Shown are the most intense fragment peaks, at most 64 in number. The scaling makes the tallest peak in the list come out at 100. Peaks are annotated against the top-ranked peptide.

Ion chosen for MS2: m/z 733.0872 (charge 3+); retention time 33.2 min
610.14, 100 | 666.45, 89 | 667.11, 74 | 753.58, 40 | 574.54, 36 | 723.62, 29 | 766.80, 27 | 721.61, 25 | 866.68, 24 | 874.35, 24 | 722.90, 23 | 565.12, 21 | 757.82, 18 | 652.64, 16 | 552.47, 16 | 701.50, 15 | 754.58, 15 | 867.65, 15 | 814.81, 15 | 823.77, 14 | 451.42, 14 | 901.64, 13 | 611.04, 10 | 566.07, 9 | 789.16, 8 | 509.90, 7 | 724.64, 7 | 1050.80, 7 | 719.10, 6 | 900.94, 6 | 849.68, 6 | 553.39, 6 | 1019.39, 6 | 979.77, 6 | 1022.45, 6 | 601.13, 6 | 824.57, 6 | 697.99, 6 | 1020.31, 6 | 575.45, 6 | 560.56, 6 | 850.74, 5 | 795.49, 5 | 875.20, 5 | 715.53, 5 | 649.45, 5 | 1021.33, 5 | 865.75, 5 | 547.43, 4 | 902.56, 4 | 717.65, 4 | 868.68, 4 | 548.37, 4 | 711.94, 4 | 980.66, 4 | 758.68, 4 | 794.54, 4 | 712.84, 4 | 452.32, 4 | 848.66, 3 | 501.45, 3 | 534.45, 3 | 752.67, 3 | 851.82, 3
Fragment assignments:
451.42	y1 +K[TMTpro]
552.47	y2 +T
666.45	y3 +N
753.58	y4 +S
866.68	y5 +L
979.77	y6 +I
1050.80	y7 +A
794.54	b5
509.90	b7++ +SH
574.54	b8++ +E
610.14	b9++ +A
722.90	b11++ +IL
766.80	b12++ +S
823.77	b13++ +N
874.35	b14++ +T
534.45	y2-H2O
649.45	y3-NH3
452.32	y1 iso1
553.39	y2 iso1
754.58	y4 iso1
867.65	y5 iso1
980.66	y6 iso1
Assignment: [TMTpro]-TVSTTSHEAILSNTK[TMTpro] - 99%
Modifications: a TMTpro tag on the N-terminus and a TMTpro tag on K15
Calculated monoisotopic mass: 2196.2247 Da
Share of listed intensity explained: 55%
Backbone bonds with an ion: 9 of 14
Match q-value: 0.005
Protein: Nuclear factor of activated T-cells, cytoplasmic 1 (NFATC1, O95644)
Residues: 501-515
Neutral mass: 2196.240 Da

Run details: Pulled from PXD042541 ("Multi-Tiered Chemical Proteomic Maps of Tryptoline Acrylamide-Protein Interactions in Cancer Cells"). organism=Homo sapiens. Conditions of this sample: strain: Ramos; material: cells. Protein cleavage by trypsin. How were the ions fragmented? By CID. The fragment scans are low resolution (about ±0.5 m/z).